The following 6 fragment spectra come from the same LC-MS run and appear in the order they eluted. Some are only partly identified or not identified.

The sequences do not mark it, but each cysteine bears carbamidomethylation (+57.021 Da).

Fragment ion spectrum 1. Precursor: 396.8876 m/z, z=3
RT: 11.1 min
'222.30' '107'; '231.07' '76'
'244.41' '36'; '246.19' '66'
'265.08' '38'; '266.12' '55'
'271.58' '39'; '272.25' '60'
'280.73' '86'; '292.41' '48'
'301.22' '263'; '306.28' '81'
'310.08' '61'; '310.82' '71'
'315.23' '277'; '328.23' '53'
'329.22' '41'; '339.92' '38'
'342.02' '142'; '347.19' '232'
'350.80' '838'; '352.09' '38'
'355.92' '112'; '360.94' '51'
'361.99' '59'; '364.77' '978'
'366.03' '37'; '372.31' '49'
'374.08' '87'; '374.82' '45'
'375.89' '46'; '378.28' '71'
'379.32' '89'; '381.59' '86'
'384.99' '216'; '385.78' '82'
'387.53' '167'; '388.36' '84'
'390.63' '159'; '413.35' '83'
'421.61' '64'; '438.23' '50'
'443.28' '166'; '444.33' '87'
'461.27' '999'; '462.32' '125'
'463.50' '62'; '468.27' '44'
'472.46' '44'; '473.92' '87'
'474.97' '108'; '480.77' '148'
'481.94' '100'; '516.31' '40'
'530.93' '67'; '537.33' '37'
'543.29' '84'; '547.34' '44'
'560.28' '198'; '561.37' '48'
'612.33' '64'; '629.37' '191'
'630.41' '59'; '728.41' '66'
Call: KHSYLVNTAR - confident
Matched peaks: 246.19 [y2], 347.19 [y3], 461.27 [y4], 560.28 [y5], 280.73 [y5^2], 530.93 [y9^2], 266.12 [b2], 516.31 [b4], 629.37 [b5], 728.41 [b6], 364.77 [b6^2], 443.28 [y4-H2O], 306.28 [b5-H2O^2], 355.92 [b6-H2O^2], 315.23 [b5^2 or b8^3], 561.37 [y5 iso1], 630.41 [b5 iso1]

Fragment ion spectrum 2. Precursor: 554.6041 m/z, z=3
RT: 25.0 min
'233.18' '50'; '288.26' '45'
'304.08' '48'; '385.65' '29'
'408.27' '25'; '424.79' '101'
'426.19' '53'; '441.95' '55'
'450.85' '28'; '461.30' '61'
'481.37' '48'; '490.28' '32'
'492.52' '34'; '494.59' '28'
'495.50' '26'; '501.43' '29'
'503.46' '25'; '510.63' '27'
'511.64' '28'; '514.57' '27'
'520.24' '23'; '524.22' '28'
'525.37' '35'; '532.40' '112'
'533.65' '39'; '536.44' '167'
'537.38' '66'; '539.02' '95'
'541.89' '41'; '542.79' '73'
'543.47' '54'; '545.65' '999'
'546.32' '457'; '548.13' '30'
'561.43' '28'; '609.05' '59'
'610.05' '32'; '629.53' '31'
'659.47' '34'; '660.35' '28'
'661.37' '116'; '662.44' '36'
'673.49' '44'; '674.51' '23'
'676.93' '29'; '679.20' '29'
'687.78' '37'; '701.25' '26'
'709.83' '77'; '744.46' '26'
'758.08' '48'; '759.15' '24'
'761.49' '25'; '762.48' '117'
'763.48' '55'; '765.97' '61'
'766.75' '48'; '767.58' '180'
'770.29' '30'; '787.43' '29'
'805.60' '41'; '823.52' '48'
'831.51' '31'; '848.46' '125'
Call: no peptide assigned

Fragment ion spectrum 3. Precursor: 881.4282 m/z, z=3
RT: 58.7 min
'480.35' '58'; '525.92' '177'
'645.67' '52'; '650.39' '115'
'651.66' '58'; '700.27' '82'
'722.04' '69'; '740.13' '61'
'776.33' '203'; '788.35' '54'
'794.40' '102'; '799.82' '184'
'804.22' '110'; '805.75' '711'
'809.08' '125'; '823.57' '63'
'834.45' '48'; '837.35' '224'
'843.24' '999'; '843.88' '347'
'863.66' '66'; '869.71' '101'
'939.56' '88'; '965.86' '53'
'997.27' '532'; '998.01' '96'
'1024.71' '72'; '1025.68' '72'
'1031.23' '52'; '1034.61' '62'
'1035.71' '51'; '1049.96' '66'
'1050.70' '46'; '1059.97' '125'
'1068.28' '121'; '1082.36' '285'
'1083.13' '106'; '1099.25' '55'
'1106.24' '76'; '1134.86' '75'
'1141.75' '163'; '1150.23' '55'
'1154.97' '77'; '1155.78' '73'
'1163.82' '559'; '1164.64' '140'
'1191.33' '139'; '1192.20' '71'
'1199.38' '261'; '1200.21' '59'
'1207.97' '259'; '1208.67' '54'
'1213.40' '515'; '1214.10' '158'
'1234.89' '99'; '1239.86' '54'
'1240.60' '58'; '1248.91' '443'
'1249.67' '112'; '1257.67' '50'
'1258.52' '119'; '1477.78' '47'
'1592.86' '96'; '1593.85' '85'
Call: DIPEEEREQLHTDREDGIYVAK - confident
Matched peaks: 480.35 [y4], 650.39 [y6], 1050.70 [y9], 1207.97 [y20^2], 805.75 [y20^3], 843.24 [y21^3], 1477.78 [b12], 1592.86 [b13], 939.56 [b15^2], 997.27 [b16^2], 1082.36 [b18^2], 1163.82 [b19^2], 776.33 [b19^3], 1213.40 [b20^2], 809.08 [b20^3], 1248.91 [b21^2], 1150.23 [y19-H2O^2], 525.92 [y9^2 or b13-H2O^3], 1593.85 [b13 iso1]

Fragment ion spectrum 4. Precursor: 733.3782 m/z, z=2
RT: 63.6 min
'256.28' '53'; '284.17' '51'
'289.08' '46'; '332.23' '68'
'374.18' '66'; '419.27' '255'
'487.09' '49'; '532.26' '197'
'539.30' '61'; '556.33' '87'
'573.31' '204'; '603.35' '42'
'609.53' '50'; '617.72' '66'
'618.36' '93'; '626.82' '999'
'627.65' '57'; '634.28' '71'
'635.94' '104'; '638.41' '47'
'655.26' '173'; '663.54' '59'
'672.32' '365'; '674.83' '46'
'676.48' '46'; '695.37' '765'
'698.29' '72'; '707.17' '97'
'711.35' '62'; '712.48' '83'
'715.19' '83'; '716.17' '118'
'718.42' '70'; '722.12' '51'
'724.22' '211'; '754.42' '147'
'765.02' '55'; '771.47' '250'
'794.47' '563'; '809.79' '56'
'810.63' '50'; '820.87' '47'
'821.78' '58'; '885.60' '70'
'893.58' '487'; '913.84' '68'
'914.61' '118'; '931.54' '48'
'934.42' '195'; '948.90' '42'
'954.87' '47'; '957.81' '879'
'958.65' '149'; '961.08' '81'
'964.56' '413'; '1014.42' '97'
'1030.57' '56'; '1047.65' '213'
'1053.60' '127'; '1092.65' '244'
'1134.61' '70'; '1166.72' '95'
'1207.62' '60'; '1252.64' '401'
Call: NVCQAVVYISGQK - confident
Matched peaks: 332.23 [y3], 419.27 [y4], 532.26 [y5], 695.37 [y6], 794.47 [y7], 893.58 [y8], 964.56 [y9], 1092.65 [y10], 1252.64 [y11], 626.82 [y11^2], 676.48 [y12^2], 374.18 [b3], 573.31 [b5], 672.32 [b6], 771.47 [b7], 934.42 [b8], 1047.65 [b9], 1134.61 [b10], 556.33 [b5-NH3], 655.26 [b6-NH3], 754.42 [b7-NH3], 1030.57 [b9-NH3], 724.22 [parent-H2O^2]

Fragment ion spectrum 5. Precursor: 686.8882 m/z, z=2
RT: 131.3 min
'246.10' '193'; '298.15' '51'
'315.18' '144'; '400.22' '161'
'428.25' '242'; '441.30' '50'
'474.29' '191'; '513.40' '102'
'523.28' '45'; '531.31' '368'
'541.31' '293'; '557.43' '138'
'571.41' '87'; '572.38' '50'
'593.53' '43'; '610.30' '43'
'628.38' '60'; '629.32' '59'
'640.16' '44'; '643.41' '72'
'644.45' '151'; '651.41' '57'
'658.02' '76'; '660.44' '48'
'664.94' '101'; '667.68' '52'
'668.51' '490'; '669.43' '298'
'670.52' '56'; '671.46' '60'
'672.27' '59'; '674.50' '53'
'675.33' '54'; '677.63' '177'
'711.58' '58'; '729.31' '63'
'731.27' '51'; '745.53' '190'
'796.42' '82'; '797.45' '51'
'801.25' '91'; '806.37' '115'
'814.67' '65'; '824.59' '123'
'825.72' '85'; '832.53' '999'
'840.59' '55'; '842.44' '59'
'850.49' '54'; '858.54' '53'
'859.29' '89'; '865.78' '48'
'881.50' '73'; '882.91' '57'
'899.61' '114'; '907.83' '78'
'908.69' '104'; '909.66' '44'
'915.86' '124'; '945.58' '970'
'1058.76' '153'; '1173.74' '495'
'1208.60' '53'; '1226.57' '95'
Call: AQDIISTIGDLVK - confident
Matched peaks: 246.10 [y2], 474.29 [y4], 531.31 [y5], 644.45 [y6], 745.53 [y7], 832.53 [y8], 945.58 [y9], 1058.76 [y10], 1173.74 [y11], 651.41 [y12^2], 315.18 [b3], 428.25 [b4], 541.31 [b5], 628.38 [b6], 729.31 [b7], 842.44 [b8], 899.61 [b9], 1226.57 [b12], 298.15 [b3-NH3], 523.28 [b5-H2O], 610.30 [b6-H2O], 881.50 [b9-H2O], 1208.60 [b12-H2O], 400.22 [a4], 513.40 [a5 or y5-H2O]

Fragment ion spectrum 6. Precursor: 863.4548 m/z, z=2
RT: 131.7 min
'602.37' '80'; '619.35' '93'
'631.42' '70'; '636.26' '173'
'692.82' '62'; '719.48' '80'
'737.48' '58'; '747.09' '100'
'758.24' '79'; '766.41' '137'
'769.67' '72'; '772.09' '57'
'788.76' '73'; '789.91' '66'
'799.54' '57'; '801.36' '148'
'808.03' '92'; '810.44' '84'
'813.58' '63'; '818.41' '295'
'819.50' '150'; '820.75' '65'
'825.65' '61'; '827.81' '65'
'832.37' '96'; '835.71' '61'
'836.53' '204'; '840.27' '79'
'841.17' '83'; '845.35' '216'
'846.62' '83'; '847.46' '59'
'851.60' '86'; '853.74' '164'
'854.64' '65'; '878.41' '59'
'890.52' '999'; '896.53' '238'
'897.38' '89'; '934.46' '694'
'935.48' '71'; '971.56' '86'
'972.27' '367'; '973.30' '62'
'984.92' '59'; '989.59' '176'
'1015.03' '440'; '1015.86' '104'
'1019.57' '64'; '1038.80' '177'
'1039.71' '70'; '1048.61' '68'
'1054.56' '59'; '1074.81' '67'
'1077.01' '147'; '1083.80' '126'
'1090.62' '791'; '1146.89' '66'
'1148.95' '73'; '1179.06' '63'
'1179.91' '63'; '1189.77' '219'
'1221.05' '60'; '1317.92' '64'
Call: FFNQVTVPAFWEIK - fairly confident
Matched peaks: 890.52 [y7], 989.59 [y8], 1090.62 [y9], 1189.77 [y10], 636.26 [b5], 737.48 [b6], 836.53 [b7], 971.56 [y8-H2O], 619.35 [b5-NH3], 719.48 [b6-H2O], 818.41 [b7-H2O], 819.50 [b7-H2O iso1]

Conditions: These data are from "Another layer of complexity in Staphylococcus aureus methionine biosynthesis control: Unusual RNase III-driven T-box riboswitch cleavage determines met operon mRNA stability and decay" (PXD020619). Species sampled: Staphylococcus aureus subsp. aureus str. Newman. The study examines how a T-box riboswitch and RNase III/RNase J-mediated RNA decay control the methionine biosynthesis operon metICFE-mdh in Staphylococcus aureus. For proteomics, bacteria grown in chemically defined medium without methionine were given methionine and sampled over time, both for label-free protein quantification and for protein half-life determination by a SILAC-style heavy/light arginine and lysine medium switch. Enzyme used for proteolysis: trypsin. MS2 fragmentation method: CID. MS2 resolution: low (0.5 m/z tolerance).